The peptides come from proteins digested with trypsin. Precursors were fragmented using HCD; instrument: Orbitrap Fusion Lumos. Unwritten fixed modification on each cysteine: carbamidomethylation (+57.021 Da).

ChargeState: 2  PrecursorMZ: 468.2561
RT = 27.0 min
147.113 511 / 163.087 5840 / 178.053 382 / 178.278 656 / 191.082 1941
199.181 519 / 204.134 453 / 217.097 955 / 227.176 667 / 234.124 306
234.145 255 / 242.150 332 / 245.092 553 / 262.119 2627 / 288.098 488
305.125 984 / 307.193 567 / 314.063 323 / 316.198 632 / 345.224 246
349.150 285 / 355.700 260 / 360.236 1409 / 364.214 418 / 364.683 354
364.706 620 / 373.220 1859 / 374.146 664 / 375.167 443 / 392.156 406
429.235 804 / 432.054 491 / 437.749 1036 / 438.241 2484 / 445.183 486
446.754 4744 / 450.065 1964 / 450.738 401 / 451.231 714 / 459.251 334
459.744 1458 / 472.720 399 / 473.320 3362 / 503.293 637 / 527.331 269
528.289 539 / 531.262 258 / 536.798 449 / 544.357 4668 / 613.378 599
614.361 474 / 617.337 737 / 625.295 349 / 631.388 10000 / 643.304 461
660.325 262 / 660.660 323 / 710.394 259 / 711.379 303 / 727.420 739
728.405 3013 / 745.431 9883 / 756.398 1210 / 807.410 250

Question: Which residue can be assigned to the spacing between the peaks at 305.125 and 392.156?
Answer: A gap of 87.031 fits serine (S), residue mass 87.032.

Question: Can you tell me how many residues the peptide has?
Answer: 8 amino acid residues.

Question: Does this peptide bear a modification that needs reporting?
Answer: Yes: carbamylation on the N-terminus.

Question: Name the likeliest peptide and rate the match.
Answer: [Carbamyl]-FNSAIRGK, good

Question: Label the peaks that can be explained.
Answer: 631.388 -> y6, 745.431 -> y7, 163.087 -> a1, 544.357 -> y5, 473.320 -> y4, 728.405 -> y7-NH3, 191.082 -> b1, 373.220 -> y7^2, 459.744 -> prec-NH3^2, 360.236 -> y3, 305.125 -> b2, 727.420 -> y7-H2O, 374.146 -> b3-H2O, 316.198 -> y6^2, 364.706 -> y7-NH3^2, 613.378 -> y6-H2O, 307.193 -> y6-H2O^2, 147.113 -> y1, 288.098 -> b2-NH3, 445.183 -> b4-H2O, 614.361 -> y6-NH3, 204.134 -> y2, 364.214 -> y7-H2O^2, 392.156 -> b3, 459.251 -> prec-H2O^2, 527.331 -> y5-NH3

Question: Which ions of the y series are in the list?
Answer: y1, y2, y3, y4, y5, y6 and y7.

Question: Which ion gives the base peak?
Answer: The m/z 631.388 peak is y6, meaning the last 6 residues (SAIRGK), charge 1+.

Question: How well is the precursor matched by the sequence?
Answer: The theoretical value, m/z 468.2565, yields a relative error of -0.9 ppm.

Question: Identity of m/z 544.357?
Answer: The signal at m/z 544.357 corresponds to y5, namely the last 5 residues (AIRGK), charge 1+.